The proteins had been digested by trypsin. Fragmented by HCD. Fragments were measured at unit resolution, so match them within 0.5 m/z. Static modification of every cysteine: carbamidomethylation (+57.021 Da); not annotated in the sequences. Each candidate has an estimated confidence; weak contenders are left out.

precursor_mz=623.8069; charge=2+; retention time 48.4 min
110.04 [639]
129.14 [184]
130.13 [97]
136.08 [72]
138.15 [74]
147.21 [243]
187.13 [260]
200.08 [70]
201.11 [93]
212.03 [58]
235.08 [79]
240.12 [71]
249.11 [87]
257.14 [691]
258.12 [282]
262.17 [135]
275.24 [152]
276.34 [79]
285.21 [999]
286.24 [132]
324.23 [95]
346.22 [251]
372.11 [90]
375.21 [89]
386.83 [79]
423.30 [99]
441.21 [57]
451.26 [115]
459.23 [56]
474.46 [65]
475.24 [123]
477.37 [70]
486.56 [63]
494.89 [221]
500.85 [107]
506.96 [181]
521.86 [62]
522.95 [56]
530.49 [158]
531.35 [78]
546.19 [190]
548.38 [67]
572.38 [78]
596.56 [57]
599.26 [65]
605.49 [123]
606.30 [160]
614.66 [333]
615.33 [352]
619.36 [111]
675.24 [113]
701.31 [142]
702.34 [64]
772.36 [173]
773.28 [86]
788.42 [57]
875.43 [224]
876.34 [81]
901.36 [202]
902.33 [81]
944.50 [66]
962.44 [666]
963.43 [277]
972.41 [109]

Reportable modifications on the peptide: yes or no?
No, none.

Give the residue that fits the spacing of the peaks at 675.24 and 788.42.
The distance between the peaks is 113.18, which fits the residue mass of leucine or isoleucine (L/I), 113.08.

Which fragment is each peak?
{"285.21": "b2", "257.14": "a2", "962.44": "y9", "614.66": "precursor-18(2+)", "963.43": "y9 M+1", "346.22": "y3", "147.21": "y1", "875.43": "y8", "901.36": "b8", "546.19": "y5", "772.36": "b7", "275.24": "y2", "701.31": "b6", "475.24": "y4", "451.26": "b8(2+)", "675.24": "y6", "972.41": "b9", "372.11": "b3", "773.28": "b7 M+1", "876.34": "y8 M+1", "902.33": "b8 M+1", "572.38": "b5", "702.34": "b6 M+1", "441.21": "b4-18", "788.42": "y7", "459.23": "b4"}

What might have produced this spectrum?
HFSSLEAEAQK (0.99)